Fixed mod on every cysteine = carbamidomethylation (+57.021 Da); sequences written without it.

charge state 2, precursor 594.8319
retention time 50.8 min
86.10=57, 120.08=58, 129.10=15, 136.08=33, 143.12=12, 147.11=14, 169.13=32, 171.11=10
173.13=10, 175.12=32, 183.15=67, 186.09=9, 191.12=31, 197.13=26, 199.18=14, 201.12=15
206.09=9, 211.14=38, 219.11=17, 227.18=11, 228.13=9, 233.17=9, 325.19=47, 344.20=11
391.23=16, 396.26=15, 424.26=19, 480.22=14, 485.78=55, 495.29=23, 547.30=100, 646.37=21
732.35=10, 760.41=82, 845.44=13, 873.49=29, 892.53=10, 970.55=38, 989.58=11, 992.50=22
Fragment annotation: y4 547.30 | y6 760.41 | internal PL-CO 183.15 | imm(F) 120.08 | imm(L/I) 86.10 | y8 2+ 485.78 | internal PLN 325.19 | internal PL 211.14 | y8 970.55 | y1 175.12 | internal VP-CO 169.13 | a2 191.12 | y7 873.49 | internal VP 197.13 | y5 646.37 | internal PLNV 424.26 | b2 219.11 | internal VPF 344.20 | internal LN 228.13
Top hit: FAPLNVPFQR
Est. probability: 99%
Mods: none
Elemental formula: C57H85N15O13
Monoisotopic mass: 1187.6451 Da
Precursor error: +3.5 ppm
Intensity explained: 72%
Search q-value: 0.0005
Protein's organism: Psylliodes chrysocephalus
Order not fixed by the main ion series: F1-A2, P7-Q9

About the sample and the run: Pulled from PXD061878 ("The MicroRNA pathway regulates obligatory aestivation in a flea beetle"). Derived from Psylliodes chrysocephalus. Recorded for this sample: material: whole body, adult females (pool of 4). Proteins were subjected to digestion with trypsin. Run on Q Exactive, fragmented with HCD.